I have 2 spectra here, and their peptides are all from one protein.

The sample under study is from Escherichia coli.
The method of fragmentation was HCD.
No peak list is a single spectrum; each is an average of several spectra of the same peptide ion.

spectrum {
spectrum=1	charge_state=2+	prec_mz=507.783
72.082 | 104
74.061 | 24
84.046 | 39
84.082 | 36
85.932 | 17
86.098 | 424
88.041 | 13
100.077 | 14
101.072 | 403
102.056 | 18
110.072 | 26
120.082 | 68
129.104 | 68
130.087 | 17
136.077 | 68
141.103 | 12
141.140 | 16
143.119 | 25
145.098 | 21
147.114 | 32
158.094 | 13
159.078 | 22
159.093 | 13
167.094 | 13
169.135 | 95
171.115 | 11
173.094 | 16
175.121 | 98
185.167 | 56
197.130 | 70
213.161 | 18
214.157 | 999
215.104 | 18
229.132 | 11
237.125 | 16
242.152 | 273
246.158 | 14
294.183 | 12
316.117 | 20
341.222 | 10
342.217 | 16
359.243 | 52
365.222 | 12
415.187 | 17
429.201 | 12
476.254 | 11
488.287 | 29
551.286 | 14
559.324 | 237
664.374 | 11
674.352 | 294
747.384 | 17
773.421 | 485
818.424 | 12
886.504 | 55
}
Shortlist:
1. [Carbamidomethyl]-ALVDAELAR 99%
Matched peaks:
mz,ion
72.082,Imm-V
84.046,Imm-E-H2O
86.098,Imm-L/I
88.041,Imm-D
101.072,a1
102.056,Imm-E
158.094,y1-NH3
175.121,y1
185.167,int LV-CO
213.161,int LV
214.157,a2
215.104,int VD
229.132,y2-NH3
242.152,b2
246.158,y2
316.117,int DAE
341.222,b3
342.217,y3-NH3
359.243,y3
415.187,int VDAE
429.201,int DAEL
488.287,y4
559.324,y5
674.352,y6
773.421,y7
886.504,y8

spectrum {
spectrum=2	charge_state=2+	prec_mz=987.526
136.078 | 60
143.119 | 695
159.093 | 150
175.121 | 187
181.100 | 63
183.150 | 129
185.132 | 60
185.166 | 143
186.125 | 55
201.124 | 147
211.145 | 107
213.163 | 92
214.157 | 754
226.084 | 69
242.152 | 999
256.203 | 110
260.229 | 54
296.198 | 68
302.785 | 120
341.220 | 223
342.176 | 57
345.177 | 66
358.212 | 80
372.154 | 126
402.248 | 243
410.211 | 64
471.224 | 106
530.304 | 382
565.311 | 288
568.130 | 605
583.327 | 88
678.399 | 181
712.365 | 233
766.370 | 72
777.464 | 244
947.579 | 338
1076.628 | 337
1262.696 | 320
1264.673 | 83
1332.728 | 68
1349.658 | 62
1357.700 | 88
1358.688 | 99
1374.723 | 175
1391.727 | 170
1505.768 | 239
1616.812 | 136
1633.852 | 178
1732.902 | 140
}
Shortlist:
1. [Carbamidomethyl]-LAVQNEWEGLVIYGAVR 99%
Matched peaks:
mz,ion
136.078,Imm-Y
143.119,a1
159.093,Imm-W
175.121,y1
185.166,int LV-CO
213.163,int LV
214.157,a2
242.152,b2
341.220,b3
342.176,int VQN
372.154,int QNE
402.248,y4
471.224,int VQNE
530.304,y10-NH3 2+
565.311,y5
583.327,b5
678.399,y6
712.365,b6
777.464,y7
947.579,y9
1076.628,y10
1262.696,y11
1374.723,y12-NH3
1391.727,y12
1505.768,y13
1616.812,y14-NH3
1633.852,y14
1732.902,y15

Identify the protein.
Regulator of ribonuclease activity A (rraA, P0A8R0).

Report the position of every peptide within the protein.
ALVDAELAR (72-80), LAVQNEWEGLVIYGAVR (81-97).

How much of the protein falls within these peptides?
16% of the protein: 26 of 161 residues.